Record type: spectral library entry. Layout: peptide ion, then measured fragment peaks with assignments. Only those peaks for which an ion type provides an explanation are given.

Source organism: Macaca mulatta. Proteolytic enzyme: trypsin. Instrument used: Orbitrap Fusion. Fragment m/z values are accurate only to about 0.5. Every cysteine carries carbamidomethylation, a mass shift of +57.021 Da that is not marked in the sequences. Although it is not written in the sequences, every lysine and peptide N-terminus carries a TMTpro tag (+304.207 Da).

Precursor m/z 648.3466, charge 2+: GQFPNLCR
362.22 (0.20) b1 / 448.21 (0.06) y3 / 462.43 (0.07) a2 / 490.35 (0.47) b2 / 609.35 (0.22) a3 / 637.36 (1.00) b3 /
638.33 (0.16) b3+i / 639.36 (0.17) prec-H2O(2+) / 659.41 (0.61) y5 / 660.40 (0.14) y5+i / 806.49 (0.40) y6 / 848.46 (0.37) b5 /
849.29 (0.08) b5+i / 934.47 (0.20) y7 / 935.41 (0.07) y7+i / 961.51 (0.39) b6 / 1121.65 (0.44) b7 / 1122.68 (0.13) b7+i
Assignment confidence: almost certain, 99%

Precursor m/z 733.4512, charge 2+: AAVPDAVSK
376.24 (0.10) b1 / 447.34 (0.23) b2 / 451.31 (0.11) y1 / 518.34 (0.10) a3 / 538.40 (0.16) y2 / 546.34 (0.88) b3 /
637.38 (0.07) y3 / 708.44 (0.35) y4 / 758.45 (0.26) b5 / 759.46 (0.06) b5+i / 829.50 (0.07) b6 / 830.60 (0.03) b6+i /
920.54 (1.00) y6 / 928.54 (0.12) b7 / 1015.54 (0.06) b8 / 1019.63 (0.09) y7 / 1020.51 (0.03) y7+i / 1090.65 (0.13) y8
Assignment confidence: almost certain, 99%

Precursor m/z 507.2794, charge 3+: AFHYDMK
330.71 (0.45) b3(2+) / 376.31 (0.03) b1 / 412.28 (0.20) b4(2+) / 430.80 (0.05) y4(2+) / 451.35 (0.39) y1 / 452.35 (0.07) y1+i /
469.77 (1.00) b5(2+) / 499.29 (0.03) y5(2+) / 501.29 (0.16) prec-H2O(3+) / 523.36 (0.51) b2 / 524.33 (0.12) b2+i / 535.26 (0.12) b6(2+) /
582.41 (0.64) y2 / 583.36 (0.15) y2+i / 632.45 (0.04) a3 / 660.40 (0.39) b3 / 661.41 (0.12) b3+i / 679.41 (0.06) y3-H2O /
680.35 (0.17) y3-NH3 / 697.43 (0.74) y3 / 698.41 (0.23) y3+i / 860.53 (0.32) y4 / 861.47 (0.13) y4+i
Assignment confidence: almost certain, 99%